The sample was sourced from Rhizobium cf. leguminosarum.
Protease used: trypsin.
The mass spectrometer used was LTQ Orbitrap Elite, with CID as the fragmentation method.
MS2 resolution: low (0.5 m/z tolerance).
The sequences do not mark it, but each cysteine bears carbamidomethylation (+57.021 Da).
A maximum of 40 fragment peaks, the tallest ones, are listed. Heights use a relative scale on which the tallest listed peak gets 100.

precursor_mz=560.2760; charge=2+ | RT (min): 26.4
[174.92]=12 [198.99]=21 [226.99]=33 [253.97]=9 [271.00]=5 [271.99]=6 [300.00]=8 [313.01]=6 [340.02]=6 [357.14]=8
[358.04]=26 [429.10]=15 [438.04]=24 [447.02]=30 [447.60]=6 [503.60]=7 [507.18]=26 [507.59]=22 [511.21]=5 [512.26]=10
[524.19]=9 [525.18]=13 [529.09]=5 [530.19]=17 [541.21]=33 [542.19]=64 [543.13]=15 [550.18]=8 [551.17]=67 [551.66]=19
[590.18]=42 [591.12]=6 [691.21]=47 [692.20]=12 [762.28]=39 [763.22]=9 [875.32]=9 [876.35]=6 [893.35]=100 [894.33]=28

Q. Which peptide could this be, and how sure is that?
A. IIMATGDNER (very strong, 99%)

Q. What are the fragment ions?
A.
m/z 174.92: y1
m/z 590.18: y5
m/z 691.21: y6
m/z 762.28: y7
m/z 893.35: y8
m/z 447.02: y8^2
m/z 503.60: y9^2
m/z 226.99: b2
m/z 358.04: b3
m/z 429.10: b4
m/z 530.19: b5
m/z 875.32: y8-18
m/z 340.02: b3-18
m/z 512.26: b5-18
m/z 198.99: a2
m/z 551.17: precursor-18^2
m/z 591.12: y5 iso1
m/z 692.20: y6 iso1
m/z 763.22: y7 iso1
m/z 894.33: y8 iso1